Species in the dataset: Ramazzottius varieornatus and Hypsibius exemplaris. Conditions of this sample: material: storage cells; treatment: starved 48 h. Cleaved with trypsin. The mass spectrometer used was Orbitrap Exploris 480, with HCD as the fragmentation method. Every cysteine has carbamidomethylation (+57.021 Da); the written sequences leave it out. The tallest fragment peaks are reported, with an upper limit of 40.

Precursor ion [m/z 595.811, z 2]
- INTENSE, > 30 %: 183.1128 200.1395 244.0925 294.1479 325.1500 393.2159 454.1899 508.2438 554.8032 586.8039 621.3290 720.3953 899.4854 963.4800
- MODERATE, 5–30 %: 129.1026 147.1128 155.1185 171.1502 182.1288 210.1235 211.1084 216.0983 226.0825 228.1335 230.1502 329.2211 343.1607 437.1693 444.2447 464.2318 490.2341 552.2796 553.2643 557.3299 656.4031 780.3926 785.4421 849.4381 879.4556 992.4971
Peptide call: QVNEVIDVM[+15.9949]K (confident, 99%)
Modifications: oxidation on M9
Calculated monoisotopic mass: 1189.6013 Da
Cleavages seen: 8 of 9
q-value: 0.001
Peak labels:
129.1026 → y1-H2O+
147.1128 → y1+
200.1395 → a2+
210.1235 → b2-H2O+
211.1084 → b2-NH3+
216.0983 → int(NE-CO)
226.0825 → int(NE-H2O)
228.1335 → b2+
230.1502 → y2-CH4SO+
244.0925 → int(NE)
294.1479 → y2+
325.1500 → b3-NH3+
343.1607 → int(VNE)
393.2159 → y3+
444.2447 → y4-CH4SO+
454.1899 → b4-NH3+
490.2341 → y4-H2O+
508.2438 → y4+
552.2796 → b5-H2O+
553.2643 → b5-NH3+
557.3299 → y5-CH4SO+
586.8039 → p-H2O++
621.3290 → y5+
720.3953 → y6+
780.3926 → b7-H2O+
785.4421 → y7-CH4SO+
849.4381 → y7+
879.4556 → b8-H2O+
899.4854 → y8-CH4SO+
963.4800 → y8+